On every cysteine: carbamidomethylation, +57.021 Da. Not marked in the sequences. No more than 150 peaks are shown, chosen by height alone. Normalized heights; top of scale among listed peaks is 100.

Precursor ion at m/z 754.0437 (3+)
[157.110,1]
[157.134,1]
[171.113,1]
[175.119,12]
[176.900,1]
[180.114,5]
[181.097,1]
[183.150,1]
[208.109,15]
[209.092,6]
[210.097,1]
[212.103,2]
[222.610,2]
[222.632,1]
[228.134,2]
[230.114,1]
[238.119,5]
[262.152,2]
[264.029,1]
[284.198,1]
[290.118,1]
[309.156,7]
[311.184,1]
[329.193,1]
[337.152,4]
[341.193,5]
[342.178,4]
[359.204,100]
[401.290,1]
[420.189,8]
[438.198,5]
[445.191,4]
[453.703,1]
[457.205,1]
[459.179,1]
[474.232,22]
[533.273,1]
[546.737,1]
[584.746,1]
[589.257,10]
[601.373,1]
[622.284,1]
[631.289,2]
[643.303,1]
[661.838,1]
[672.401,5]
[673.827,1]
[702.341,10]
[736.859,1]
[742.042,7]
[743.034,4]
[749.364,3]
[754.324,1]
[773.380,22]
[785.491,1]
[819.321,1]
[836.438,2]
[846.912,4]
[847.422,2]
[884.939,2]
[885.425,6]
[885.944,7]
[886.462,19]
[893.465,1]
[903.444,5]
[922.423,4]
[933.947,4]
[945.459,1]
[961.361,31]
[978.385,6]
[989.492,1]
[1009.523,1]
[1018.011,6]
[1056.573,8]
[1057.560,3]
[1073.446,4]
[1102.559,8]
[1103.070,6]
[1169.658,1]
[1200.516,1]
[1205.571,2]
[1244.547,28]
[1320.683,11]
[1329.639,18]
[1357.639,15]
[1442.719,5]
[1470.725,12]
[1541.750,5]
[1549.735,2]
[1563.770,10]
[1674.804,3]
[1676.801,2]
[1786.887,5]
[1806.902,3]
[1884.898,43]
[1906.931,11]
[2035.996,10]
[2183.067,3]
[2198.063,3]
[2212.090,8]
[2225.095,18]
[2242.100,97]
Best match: QPGATLEAGDILGILALDDPSR + a calcium ion in place of two protons (+37.947 Da) (site open), fairly high
Protein: Biotin carboxylase (SMACR_09567, A0A8S8ZG96); Neutral mass: 2259.109 Da
Peak assignments:
y1: 175.119
y2: 262.152
y3: 359.204
y4: 474.232
y5: 589.257
y6: 702.341
y7: 773.380
y8: 886.462
y10: 1056.573
y11: 1169.658
y15: 1563.770
y16^2+: 846.912
y17^2+: 903.444
y18: 1906.931
y19^2+: 989.492
y20^2+: 1018.011
b10: 978.385
b18: 1786.887
y1-H2O: 157.110
y3-H2O: 341.193
y3-NH3: 342.178
y4-NH3: 457.205
y16-H2O: 1674.804
y18-NH3^2+: 945.459
b2-H2O: 208.109
b2-NH3: 209.092
b4-NH3: 337.152
b5-NH3: 438.198
b10-NH3: 961.361
b11-H2O: 1073.446
b13-NH3: 1244.547
b14-NH3: 1357.639
b15-NH3: 1470.725
b16-NH3: 1541.750
b19-NH3: 1884.898
internal LG: 171.113
internal GAT-H2O: 212.103
internal GAT: 230.114
internal ILG: 284.198
b2-NH3 M+1: 210.097

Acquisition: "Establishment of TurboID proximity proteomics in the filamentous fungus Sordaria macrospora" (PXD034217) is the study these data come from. This one is from Sordaria macrospora. Sample details: material: mycelium; medium: Sordaria Westergaard's medium with 50 nM biotin and 40 mg/L arginine; time: 4 days growth; treatment: biotin boost 10 µM, 30 min; extract: biotin affinity purification (Strep-Tactin). enzyme=trypsin. Acquired on Q Exactive HF. Multiply charged fragments may be listed at their singly charged m/z, since the data were charge-deconvoluted.